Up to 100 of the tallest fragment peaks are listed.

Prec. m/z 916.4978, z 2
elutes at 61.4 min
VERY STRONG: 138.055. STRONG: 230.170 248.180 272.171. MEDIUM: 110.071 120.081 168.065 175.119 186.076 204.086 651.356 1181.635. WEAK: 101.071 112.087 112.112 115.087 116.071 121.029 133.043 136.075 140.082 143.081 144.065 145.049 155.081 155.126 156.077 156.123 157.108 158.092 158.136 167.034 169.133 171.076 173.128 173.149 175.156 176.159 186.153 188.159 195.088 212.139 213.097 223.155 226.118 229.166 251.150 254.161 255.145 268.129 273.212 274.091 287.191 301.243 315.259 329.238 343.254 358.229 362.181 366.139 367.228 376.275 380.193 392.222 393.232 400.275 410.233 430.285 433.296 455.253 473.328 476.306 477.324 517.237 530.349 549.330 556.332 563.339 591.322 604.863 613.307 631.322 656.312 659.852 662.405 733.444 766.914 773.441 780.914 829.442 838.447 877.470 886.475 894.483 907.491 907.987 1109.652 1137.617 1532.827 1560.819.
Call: [+229.1629]-VFSVAITPDHLEPR, carrying a sodium ion in place of a proton (+21.982 Da) at an undetermined site 90%
Source protein: Collagen alpha-1(VI) chain (COL6A1, P12109)
Protein positions: 186-199
Measured neutral mass: 1830.981 Da
Explained peaks: immonium H at 110.07, immonium R-NH3 at 112.09, immonium F at 120.08, y1-H2O at 157.11, y1-NH3 at 158.09, y1 at 175.12, cleaved tag at 230.17, y2-H2O at 254.16, y2-NH3 at 255.15, y2 at 272.17, a1 at 301.24, b1 at 329.24, int(HLE-H2O) at 362.18, int(HLE) at 380.19, b2 at 476.31, b3 at 563.34, y5 at 651.36, b10++ at 659.85, b4 at 662.41, b5 at 733.44, b12++ at 780.91, b13++ at 829.44, parent-H2O++ at 907.49, parent-NH3++ at 907.99, b9 at 1181.64, a12 at 1532.83, b12 at 1560.82

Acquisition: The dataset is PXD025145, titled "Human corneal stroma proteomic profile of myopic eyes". Organism(s): Homo sapiens. Recorded for this sample: run type: fraction series; material: corneal stroma tissue (surgical lenticule); clinical group: myopia; tmt channels: low myopia (3 pools) and high myopia (3 pools); fraction: fraction 14. The protease used was trypsin. Measured on Q Exactive (HCD).